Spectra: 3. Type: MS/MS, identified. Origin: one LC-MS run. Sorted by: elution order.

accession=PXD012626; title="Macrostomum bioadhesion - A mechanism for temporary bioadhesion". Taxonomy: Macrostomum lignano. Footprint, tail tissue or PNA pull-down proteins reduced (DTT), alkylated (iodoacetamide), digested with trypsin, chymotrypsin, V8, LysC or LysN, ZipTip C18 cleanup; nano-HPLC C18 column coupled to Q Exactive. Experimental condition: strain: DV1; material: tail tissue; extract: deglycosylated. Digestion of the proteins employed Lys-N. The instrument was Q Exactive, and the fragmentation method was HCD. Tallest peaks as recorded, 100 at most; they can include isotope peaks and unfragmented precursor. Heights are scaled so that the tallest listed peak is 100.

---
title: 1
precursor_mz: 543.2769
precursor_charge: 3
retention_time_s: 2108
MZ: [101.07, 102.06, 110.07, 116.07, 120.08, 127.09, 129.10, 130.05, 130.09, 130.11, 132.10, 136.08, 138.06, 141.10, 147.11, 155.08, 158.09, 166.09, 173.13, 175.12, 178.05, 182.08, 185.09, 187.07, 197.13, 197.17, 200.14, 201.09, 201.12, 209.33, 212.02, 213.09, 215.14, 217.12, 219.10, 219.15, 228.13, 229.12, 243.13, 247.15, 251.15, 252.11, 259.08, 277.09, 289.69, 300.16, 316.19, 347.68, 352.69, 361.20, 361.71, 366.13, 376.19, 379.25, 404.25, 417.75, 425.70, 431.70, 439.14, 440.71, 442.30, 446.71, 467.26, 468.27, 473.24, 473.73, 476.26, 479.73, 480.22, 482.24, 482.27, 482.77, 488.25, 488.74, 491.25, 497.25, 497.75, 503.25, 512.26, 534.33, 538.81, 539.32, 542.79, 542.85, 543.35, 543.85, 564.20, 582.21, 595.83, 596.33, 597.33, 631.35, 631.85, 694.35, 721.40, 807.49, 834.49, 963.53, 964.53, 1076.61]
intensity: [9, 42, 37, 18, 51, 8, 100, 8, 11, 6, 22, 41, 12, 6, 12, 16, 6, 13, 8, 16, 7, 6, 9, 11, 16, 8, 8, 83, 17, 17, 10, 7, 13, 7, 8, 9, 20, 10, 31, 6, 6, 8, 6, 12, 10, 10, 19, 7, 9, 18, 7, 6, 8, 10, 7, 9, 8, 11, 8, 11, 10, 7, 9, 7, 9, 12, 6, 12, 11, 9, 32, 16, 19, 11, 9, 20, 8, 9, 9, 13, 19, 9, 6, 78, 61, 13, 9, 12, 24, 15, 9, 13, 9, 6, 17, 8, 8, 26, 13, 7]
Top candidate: KIHNLDLEINAM(ox)EA picked at isotope +1
Confidence: firm, 99%
Formula: C69H115N19O24S | Calculated monoisotopic mass: 1625.8083 Da
Assignments: 102.06: imm E, 110.07: imm H, 201.09: y2-H2O, 219.10: y2, 247.15: b4++, 352.69: b6-NH3++, 361.20: b6++, 361.71: b6++ M+1, 366.13: y3, 379.25: b3, 417.75: b7++, 476.26: b4-NH3, 480.22: internal HNLD, 538.81: b9++, 539.32: b9++ M+1, 595.83: b10++, 596.33: b10++ M+1, 631.35: b11++, 631.85: b11++ M+1, 721.40: b6, 834.49: b7, 963.53: b8, 964.53: b8 M+1, 1076.61: b9

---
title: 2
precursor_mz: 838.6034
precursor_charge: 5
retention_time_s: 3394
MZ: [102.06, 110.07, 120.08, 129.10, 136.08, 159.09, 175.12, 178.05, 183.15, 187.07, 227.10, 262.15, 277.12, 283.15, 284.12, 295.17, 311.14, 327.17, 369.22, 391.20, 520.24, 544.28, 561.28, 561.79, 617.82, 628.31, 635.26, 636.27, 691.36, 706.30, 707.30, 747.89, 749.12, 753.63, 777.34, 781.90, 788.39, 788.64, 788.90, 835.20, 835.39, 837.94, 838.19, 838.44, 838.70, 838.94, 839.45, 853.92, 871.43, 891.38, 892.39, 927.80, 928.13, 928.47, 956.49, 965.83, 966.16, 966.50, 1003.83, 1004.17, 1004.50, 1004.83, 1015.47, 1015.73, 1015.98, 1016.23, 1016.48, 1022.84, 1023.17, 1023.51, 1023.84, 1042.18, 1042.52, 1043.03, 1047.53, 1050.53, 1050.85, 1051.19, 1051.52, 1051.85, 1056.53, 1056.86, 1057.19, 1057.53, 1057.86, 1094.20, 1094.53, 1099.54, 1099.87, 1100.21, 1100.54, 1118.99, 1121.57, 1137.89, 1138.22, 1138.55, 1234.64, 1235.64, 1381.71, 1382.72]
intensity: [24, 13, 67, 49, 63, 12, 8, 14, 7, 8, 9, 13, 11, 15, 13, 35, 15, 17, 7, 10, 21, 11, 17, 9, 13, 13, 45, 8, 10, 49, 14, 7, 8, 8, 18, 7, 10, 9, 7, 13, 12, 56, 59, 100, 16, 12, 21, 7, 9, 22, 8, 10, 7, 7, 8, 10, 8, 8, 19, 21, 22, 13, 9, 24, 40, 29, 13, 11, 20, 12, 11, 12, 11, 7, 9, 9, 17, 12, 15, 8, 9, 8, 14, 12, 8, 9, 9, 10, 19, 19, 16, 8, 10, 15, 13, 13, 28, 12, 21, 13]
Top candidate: KGSVRSFEDIYSFVYRNGRDLSGFIDGTENAADEESR picked at isotope +2
Confidence: good, 85%
Formula: C180H272N52O64 | Calculated monoisotopic mass: 4185.9628 Da
Assignments: 102.06: imm E, 120.08: imm F, 136.08: imm Y, 175.12: y1, 262.15: y2, 391.20: y3, 520.24: y4, 635.26: y5, 636.27: y5 M+1, 706.30: y6, 707.30: y6 M+1, 777.34: y7, 891.38: y8, 892.39: y8 M+1, 927.80: b24+++, 928.13: b24+++ M+1, 928.47: b24+++ M+2, 1003.83: b26+++, 1004.17: b26+++ M+1, 1004.50: b26+++ M+2, 1004.83: b26+++ M+3, 1022.84: b27+++, 1023.17: b27+++ M+1, 1023.51: b27+++ M+2, 1023.84: b27+++ M+3, 1056.53: b28+++, 1056.86: b28+++ M+1, 1057.19: b28+++ M+2, 1057.53: b28+++ M+3, 1099.54: b29+++, 1099.87: b29+++ M+1, 1100.21: b29+++ M+2, 1100.54: b29+++ M+3

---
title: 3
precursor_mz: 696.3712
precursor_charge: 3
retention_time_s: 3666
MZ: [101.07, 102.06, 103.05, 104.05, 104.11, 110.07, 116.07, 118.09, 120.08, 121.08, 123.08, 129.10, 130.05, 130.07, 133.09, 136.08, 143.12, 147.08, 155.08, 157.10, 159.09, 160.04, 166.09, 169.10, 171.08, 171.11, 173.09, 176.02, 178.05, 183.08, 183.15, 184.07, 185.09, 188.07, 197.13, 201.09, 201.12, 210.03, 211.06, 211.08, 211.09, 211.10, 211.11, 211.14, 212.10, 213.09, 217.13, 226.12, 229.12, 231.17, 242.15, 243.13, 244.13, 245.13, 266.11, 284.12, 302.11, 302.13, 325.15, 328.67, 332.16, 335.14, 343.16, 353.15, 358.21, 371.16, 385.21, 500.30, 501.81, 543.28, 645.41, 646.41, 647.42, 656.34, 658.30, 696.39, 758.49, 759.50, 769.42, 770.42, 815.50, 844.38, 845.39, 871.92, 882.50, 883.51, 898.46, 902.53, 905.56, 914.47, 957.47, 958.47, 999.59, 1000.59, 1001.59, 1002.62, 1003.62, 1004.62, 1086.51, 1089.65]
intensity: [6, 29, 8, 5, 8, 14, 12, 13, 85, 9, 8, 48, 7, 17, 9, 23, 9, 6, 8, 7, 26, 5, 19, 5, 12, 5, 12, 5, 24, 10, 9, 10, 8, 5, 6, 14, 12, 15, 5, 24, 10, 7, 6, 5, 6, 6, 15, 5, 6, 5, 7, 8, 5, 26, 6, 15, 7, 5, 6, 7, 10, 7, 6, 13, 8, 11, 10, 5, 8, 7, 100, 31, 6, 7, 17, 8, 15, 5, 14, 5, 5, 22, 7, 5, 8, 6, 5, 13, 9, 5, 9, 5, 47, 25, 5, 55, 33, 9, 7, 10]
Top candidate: KDEGLDWLEPSSLRDLIV picked at isotope +2
Confidence: firm, 99%
Formula: C93H149N23O31 | Calculated monoisotopic mass: 2084.0790 Da
Assignments: 102.06: imm E, 118.09: y1, 159.09: imm W, 226.12: b2-H2O, 231.17: y2, 244.13: b2, 500.30: y9++, 543.28: b5, 658.30: b6, 815.50: y7, 844.38: b7, 845.39: b7 M+1, 902.53: y8, 957.47: b8, 958.47: b8 M+1, 999.59: y9, 1000.59: y9 M+1, 1001.59: y9 M+2, 1086.51: b9